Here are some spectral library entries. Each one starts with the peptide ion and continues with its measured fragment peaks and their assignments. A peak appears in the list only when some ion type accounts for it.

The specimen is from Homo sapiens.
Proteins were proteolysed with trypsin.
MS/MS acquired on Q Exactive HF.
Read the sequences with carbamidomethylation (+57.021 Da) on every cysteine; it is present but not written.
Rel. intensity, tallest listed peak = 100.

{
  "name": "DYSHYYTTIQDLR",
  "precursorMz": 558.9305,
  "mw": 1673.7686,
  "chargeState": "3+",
  "mz_array": [110.072,136.076,158.093,175.120,187.145,197.104,197.129,201.124,215.140,225.099,229.119,242.151,244.094,251.103,257.143,266.149,271.177,273.136,279.098,288.204,301.131,322.691,357.177,370.151,386.206,388.162,403.231,456.678,475.195,485.180,503.190,507.207,513.279,514.265,531.290,551.226,638.257,644.374,648.248,666.253,728.400,745.423,801.323,829.316,846.471,912.349,930.363,1009.534,1013.403,1031.413,1172.599],
  "intensity_array": [20,38,7,26,12,4,2,4,2,16,2,2,4,35,6,2,6,2,4,100,5,2,3,2,2,12,22,2,7,7,21,3,5,16,75,4,13,29,3,28,2,18,5,18,6,16,5,3,10,4,4],
  "ann": ["imm. H","imm. Y","y1-17","y1","internal TI-28","internal SH-28","internal TI-18","internal DL-28","internal TI","internal SH","internal DL","internal IQ","internal QD","a2","y4-18^2","y4^2","y2-17","internal HY-28","b2","y2","internal HY","y5^2","internal IQD","internal YSH-18","y3-17","internal YSH","y3","b7-18^2","a4","b4-18","b4","b8-18^2","y4-18","y4-17","y4","internal YSHY","a5","y5","b5-18","b5","y6-17","y6","a6","b6","y7","b7-18","b7","y8","b8-18","b8","y9"]
}
Est. probability: 0.99

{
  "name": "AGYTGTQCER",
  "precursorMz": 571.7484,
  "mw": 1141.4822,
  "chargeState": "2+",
  "mz_array": [129.066,136.076,158.093,159.077,175.119,193.098,221.093,230.115,237.124,247.108,265.119,287.138,292.130,322.141,366.660,375.168,393.178,417.183,426.187,447.167,464.193,498.715,527.225,562.743,574.239,575.224,592.252,675.290,693.300,732.310,733.302,750.322,833.361,851.370,996.421,1014.434,1071.458],
  "intensity_array": [4,100,1,3,10,6,3,1,7,3,7,1,6,4,2,2,3,7,1,3,8,3,4,1,1,2,11,1,13,5,4,54,6,46,1,4,3],
  "ann": ["b2","imm. Y","y1-17","internal TG","y1","internal GY-28","internal GY","internal TQ","internal YT-28","internal YT-18","internal YT","y2-17","b3","internal GYT","y6-18^2","b4-18","b4","y7-18^2","y7^2","y3-17","y3","y8-18^2","y9-18^2","precursor-18^2","y4-18","y4-17","y4","y5-18","y5","y6-18","y6-17","y6","y7-18","y7","y8-18","y8","y9"]
}
Est. probability: 0.99

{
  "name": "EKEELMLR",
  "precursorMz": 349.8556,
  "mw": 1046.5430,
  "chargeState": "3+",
  "mz_array": [112.087,157.108,158.093,175.119,210.125,217.137,240.135,241.084,245.133,258.144,259.093,270.192,271.177,288.204,369.178,387.190,402.216,419.244,498.220,516.231,532.328,611.305,790.420],
  "intensity_array": [5,3,16,99,5,17,30,4,5,6,5,2,25,100,19,6,4,91,16,6,8,5,2],
  "ann": ["imm. R-17","y1-18","y1-17","y1","y3^2","internal LM-28","b2-18","internal EE-18","internal LM","b2","internal EE","y2-18","y2-17","y2","b3-18","b3","y3-17","y3","b4-18","b4","y4","b5-18","y6"]
}
Est. probability: 0.99